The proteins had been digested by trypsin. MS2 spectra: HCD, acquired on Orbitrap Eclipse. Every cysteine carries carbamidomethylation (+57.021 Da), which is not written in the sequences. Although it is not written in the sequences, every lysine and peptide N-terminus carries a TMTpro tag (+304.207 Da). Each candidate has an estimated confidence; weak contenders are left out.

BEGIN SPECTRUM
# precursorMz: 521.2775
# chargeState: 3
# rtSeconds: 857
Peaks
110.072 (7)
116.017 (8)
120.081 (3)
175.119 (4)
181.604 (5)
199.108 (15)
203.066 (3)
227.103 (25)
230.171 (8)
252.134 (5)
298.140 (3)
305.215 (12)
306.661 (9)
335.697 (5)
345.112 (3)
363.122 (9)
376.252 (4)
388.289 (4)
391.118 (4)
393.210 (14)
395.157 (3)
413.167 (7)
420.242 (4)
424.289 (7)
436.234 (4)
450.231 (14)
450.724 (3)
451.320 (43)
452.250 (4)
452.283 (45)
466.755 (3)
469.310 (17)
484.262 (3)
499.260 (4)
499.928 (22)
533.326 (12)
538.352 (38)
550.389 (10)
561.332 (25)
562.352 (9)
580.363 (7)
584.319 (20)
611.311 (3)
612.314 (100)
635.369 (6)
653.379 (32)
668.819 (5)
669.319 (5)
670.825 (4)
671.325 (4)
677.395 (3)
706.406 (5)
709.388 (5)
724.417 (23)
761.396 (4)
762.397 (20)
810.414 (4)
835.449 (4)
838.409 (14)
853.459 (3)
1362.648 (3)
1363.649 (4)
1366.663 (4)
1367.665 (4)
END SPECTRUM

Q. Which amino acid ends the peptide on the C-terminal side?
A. K (lysine).

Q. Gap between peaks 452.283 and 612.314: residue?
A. The gap equals 160.031 and corresponds to cysteine (C) with carbamidomethylation, which has a residue mass of 160.031.

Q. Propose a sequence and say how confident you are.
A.
1. FCPEADSK | secure

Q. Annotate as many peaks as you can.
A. y_1 at 451.320 | y_2 at 538.352 | y_3 at 653.379 | y_4 at 724.417 | y_5 at 853.459 | b_1 at 452.283 | b_2 at 612.314 | b_4 at 838.409 | y_3-H2O at 635.369 | y_4-H2O at 706.406 | y_5-H2O at 835.449 | y_6-H2O^2 at 466.755 | a_1 at 424.289 | a_2 at 584.319 | a_4 at 810.414 | internal PE-CO at 199.108 | internal DS at 203.066 | internal PE at 227.103 | internal PEA at 298.140 | internal PEAD at 413.167 | imm F at 120.081 | cleaved tag at 305.215